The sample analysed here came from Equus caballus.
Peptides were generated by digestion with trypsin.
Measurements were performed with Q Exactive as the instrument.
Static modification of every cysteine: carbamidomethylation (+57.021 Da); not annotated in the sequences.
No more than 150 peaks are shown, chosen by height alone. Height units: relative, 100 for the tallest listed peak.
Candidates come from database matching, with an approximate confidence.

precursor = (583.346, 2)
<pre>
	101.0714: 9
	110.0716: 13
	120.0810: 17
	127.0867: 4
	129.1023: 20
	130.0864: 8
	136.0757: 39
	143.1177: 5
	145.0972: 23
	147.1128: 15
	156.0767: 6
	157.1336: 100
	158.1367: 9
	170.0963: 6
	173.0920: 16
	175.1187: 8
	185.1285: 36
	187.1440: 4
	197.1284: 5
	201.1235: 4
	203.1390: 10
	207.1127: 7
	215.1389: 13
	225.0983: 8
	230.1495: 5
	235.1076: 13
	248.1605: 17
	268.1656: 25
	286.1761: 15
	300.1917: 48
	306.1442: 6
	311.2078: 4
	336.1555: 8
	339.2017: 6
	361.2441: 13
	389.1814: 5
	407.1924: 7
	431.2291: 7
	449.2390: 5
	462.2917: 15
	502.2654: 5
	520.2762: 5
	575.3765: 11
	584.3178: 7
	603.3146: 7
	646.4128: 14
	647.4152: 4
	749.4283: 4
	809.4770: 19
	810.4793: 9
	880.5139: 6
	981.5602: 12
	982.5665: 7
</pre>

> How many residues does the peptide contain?
The peptide has 11 residues.

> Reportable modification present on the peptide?
No reportable modification.

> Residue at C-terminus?
Lysine, i.e. K.

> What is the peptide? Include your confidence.
AITAYALTLTK
Chance of being right: 99%
Competing matches: n/a

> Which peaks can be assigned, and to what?
y1-H2O at 129.1023, y1-NH3 at 130.0864, immonium Y at 136.0757, TA-CO internal at 145.0972, y1 at 147.1128, a2 at 157.1336, a2 M+1 at 158.1367, TA internal at 173.0920, b2 at 185.1285, IT-CO internal at 187.1440, IT-H2O internal at 197.1284, AY-CO internal at 207.1127, IT internal at 215.1389, y2-H2O at 230.1495, AY internal at 235.1076, y2 at 248.1605, b3-H2O at 268.1656, b3 at 286.1761, AYA internal at 306.1442, TAY internal at 336.1555, b4-H2O at 339.2017, y3 at 361.2441, TAYA internal at 407.1924, ITAY internal at 449.2390, y4 at 462.2917, b5-H2O at 502.2654, b5 at 520.2762, y5 at 575.3765, y6 at 646.4128, y6 M+1 at 647.4152, y7 at 809.4770, y7 M+1 at 810.4793, y8 at 880.5139, y9 at 981.5602, y9 M+1 at 982.5665

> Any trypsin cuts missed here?
There are none.

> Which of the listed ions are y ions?
y1, y2, y3, y4, y5, y6, y7, y8 and y9.